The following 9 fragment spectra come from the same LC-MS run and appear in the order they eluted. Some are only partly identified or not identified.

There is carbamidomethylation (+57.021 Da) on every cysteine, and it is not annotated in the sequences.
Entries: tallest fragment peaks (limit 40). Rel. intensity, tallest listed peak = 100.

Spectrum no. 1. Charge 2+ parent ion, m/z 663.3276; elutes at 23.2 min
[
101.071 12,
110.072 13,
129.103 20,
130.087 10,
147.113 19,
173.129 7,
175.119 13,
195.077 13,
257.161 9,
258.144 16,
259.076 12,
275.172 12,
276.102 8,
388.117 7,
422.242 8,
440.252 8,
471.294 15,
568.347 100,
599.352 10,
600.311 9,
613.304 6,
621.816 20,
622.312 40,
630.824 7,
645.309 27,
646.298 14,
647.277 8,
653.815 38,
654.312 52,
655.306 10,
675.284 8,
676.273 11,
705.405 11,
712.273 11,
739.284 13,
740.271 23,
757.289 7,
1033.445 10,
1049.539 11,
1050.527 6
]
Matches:
1) QM[+15.9949]ESQHPPVQK with an M+1 precursor (prob. 90%)
Chemical formula: C55H89N17O19S
Backbone bonds with an ion: 6 of 10
Species: Gallus gallus
Annotated peaks: y5 (568.347); p-NH3²⁺ (654.312); p-H2O²⁺ (653.815); b6-NH3 (740.271); y1-H2O (129.103); y1 (147.113); y2-NH3 (258.144); y4 (471.294); b6-H2O (739.284); H immonium (110.072); a1 (101.071); y2 (275.172); b2-NH3 (259.076); y9 (1049.539); y6 (705.405); y1-NH3 (130.087); b9-NH3 (1033.445); y2-H2O (257.161); b2 (276.102); internal PPVQ (422.242); b3-NH3 (388.117); b6 (757.289); p-CH4SO²⁺ (630.824)

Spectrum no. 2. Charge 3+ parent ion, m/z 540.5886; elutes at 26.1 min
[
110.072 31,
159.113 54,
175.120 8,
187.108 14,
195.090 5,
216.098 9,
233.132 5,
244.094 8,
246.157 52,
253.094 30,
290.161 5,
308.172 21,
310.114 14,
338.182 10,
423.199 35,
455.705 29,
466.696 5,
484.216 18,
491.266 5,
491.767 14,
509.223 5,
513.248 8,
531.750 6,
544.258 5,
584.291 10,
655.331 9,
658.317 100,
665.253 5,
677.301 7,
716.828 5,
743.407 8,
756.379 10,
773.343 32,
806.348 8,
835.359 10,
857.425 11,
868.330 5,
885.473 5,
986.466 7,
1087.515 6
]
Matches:
1) SVTNETETTAAHNSR with an M+2 precursor (prob. 98%)
Chemical formula: C63H104N22O28
Backbone bonds with an ion: 8 of 14
Species: Gallus gallus
Annotated peaks: a2 (159.113); H immonium (110.072); b2 (187.108); y8 (857.425); y5 (584.291); y7 (756.379); y6 (655.331); y1 (175.120); y9 (986.466); y10 (1087.515); y10²⁺ (544.258)

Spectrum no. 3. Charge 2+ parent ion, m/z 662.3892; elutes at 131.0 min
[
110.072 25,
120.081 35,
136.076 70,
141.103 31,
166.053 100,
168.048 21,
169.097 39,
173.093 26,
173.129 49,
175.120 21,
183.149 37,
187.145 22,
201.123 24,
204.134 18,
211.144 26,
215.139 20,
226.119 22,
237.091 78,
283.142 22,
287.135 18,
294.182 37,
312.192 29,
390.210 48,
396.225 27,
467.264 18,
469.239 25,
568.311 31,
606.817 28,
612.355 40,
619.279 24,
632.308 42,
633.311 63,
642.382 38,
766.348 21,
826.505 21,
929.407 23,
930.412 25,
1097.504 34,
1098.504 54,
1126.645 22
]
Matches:
1) VPGGSVALPVLEGK with an M+1 precursor (prob. 90%)
Chemical formula: C60H103N15O18
Backbone bonds with an ion: 6 of 13
Species: Gallus gallus
Annotated peaks: y13²⁺ (612.355); y6 (642.382); b7 (568.311); y12 (1126.645); y8 (826.505); y2 (204.134)

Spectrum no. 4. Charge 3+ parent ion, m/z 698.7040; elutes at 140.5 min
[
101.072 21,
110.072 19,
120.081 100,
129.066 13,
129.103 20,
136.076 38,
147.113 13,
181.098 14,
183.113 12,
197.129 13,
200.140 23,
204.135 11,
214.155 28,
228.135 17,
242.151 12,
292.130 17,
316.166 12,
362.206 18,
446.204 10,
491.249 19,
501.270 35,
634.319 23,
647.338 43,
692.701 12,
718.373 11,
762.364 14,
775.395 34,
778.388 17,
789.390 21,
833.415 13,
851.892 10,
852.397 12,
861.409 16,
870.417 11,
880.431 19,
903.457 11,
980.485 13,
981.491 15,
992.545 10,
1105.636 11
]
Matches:
1) QVVQDTIQVFQHAVPAEGK (prob. 60%)
Annotated peaks: F immonium (120.081); y12-NH3²⁺ (647.338); y5 (501.270); a2 (200.140); a1 (101.072); y1-H2O (129.103); H immonium (110.072); b2 (228.135); y1 (147.113); p-H2O³⁺ (692.701); y2 (204.135)

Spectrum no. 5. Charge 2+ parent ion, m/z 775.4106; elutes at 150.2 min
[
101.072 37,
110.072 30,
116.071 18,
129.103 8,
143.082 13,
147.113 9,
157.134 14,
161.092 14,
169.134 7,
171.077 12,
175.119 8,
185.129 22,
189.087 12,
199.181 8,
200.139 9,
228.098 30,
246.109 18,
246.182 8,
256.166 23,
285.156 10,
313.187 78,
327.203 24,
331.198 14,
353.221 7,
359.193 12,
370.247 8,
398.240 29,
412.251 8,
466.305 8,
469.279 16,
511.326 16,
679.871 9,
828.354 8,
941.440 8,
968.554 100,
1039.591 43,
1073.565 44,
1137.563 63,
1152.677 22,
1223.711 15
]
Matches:
1) ALQVPVLVEYM[+15.9949]DR with an M+1 precursor (prob. 99%)
Chemical formula: C69H113N17O21S
Backbone bonds with an ion: 6 of 12
Species: Gallus gallus
Annotated peaks: b3 (313.187); y9 (1137.563); y9-CH4SO (1073.565); Q immonium (101.072); b2 (185.129); a2 (157.134); y1 (175.119); b4 (412.251); y7 (941.440); y6 (828.354)

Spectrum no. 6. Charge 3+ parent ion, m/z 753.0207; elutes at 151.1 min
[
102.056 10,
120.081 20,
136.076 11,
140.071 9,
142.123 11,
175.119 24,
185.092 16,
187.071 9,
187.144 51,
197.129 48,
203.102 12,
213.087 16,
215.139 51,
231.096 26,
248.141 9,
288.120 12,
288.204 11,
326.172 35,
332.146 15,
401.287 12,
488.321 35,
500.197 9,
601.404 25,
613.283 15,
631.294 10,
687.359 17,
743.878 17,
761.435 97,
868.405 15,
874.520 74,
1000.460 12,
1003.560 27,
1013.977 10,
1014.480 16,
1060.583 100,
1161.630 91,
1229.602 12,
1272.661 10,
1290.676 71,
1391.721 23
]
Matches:
1) Q[+0.9840]TPEFQQFHIEYYCPLR (prob. 35%)
2) ETLEAGNYDSPLEFCKDIR (prob. 15%)
3) QTPEFQQFHIEYYCPLR with an M+1 precursor (prob. 10%)
Annotated peaks for the first candidate: b2 (231.096); y1 (175.119); F immonium (120.081); b2-H2O (213.087); y15²⁺+i (1014.480); y7 (1000.460); a2 (203.102); y2 (288.204); Y immonium (136.076); a1 (102.056); y15²⁺ (1013.977)

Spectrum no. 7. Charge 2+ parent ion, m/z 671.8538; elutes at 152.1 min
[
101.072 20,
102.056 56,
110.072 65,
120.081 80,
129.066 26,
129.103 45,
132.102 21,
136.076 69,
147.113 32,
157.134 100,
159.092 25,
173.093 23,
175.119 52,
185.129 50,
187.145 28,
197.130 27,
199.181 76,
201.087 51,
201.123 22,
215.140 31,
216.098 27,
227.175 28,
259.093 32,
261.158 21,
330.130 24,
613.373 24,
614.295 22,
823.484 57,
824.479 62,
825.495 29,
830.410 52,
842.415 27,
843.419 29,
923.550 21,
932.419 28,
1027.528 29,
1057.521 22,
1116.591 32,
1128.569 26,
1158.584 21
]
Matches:
1) ALTNLPHTDFTL (prob. 70%)
Annotated peaks: a2 (157.134); F immonium (120.081); H immonium (110.072); y7 (830.410); b2 (185.129); y2-H2O (215.140); y9 (1057.521); y10 (1158.584); y1 (132.102)

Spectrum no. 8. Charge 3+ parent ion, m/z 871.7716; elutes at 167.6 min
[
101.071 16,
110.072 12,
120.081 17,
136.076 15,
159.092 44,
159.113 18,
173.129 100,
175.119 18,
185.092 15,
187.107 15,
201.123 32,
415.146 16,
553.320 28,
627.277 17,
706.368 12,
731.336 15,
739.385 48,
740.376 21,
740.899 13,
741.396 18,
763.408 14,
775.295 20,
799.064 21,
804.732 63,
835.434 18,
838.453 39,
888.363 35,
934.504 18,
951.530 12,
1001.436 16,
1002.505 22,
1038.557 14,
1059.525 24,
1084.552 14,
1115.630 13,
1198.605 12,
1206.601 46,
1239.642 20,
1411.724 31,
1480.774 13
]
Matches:
1) TVPSDDCSLLITASNSLVADHLQR with an M+1 precursor (prob. 90%)
Chemical formula: C109H182N32O40S
Backbone bonds with an ion: 10 of 23
Annotated peaks: a2 (173.129); y22³⁺ (804.732); y6 (739.385); y22²⁺ (1206.601); y7 (838.453); b2 (201.123); y13 (1411.724); y4 (553.320); y11 (1239.642); b7 (775.295); y8-NH3 (934.504); y1 (175.119); internal PSDD (415.146); Q immonium (101.071); internal PS (185.092); y9 (1038.557); y13²⁺ (706.368); y8 (951.530); H immonium (110.072)

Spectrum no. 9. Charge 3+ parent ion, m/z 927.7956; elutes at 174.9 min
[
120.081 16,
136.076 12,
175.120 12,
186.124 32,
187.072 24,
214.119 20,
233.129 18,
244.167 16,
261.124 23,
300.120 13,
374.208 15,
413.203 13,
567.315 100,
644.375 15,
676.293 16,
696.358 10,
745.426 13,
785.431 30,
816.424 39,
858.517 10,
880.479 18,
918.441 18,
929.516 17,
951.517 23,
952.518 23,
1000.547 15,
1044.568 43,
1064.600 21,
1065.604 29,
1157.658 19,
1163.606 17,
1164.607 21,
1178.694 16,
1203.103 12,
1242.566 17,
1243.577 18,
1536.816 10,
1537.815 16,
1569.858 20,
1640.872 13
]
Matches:
1) IPVDDMEQTNVPYIYAIGDILQDR with an M+3 precursor (prob. 90%)
Chemical formula: C123H192N30O41S
Backbone bonds with an ion: 7 of 23
Annotated peaks: y7 (816.424); y10+i (1164.607); b11+i (1243.577); y8 (929.516); b11 (1242.566); y10 (1163.606); y13+i (1537.815); y5 (644.375); y9 (1000.547); Y immonium (136.076); y1 (175.120); y13 (1536.816)

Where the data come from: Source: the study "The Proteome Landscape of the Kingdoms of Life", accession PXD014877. Sample conditions: organism: Gallus gallus; fraction: high-pH fraction 7. Proteins were cut into peptides with trypsin. Measured on Q Exactive (HCD).